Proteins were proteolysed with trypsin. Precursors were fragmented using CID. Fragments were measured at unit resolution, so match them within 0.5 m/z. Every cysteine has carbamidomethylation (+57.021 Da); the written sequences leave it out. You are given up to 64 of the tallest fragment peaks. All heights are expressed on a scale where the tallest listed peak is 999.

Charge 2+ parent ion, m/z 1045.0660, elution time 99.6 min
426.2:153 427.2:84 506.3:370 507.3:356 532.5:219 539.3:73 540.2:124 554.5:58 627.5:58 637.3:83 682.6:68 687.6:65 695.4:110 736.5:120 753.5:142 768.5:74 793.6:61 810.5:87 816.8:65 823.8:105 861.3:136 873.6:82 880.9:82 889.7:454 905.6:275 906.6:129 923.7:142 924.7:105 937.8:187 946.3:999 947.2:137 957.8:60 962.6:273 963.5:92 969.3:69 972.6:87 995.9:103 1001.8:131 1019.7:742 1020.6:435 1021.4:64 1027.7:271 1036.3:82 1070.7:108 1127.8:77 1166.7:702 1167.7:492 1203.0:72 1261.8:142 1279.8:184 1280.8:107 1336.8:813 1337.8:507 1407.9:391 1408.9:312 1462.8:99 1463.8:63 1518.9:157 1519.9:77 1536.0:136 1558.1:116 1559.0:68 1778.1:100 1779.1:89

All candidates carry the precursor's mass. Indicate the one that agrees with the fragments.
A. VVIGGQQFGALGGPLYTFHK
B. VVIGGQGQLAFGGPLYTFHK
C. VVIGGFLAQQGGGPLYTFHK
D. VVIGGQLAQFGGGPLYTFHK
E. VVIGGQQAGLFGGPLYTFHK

Candidate E. Match counts for b and y ions: 20 for A, 19 for B, 15 for C, 18 for D and 25 for E.

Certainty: 0.99
Ions assigned: y18 2+ (946.3), y12 (1336.8), y9 (1019.7), y10 (1166.7), y12 isotope (1337.8), y10 isotope (1167.7), y17 2+ (889.7), y9 isotope (1020.6), y13 (1407.9), y13 isotope (1408.9), y7 or b10-H2O (905.6), y8 (962.6), y4 (532.5), y11 (1279.8), y14-NH3 (1518.9), b8 (753.5), y11-H2O (1261.8), b10 (923.7), y16 2+ (861.3), y14 (1536.0), b8-NH3 (736.5), b16 (1558.1), y5 (695.4), b11 (1070.7), y11 isotope (1280.8), b10 isotope (924.7), y19 2+ (995.9), y17 (1778.1), y8 isotope (963.5), y17 isotope (1779.1), b9 (810.5), prec-H2O 2+ (1036.3), y14-NH3 isotope (1519.9), b12 (1127.8), y14 2+ (768.5), b7 (682.6), b16 isotope (1559.0), b9-NH3 (793.6), b6 (554.5)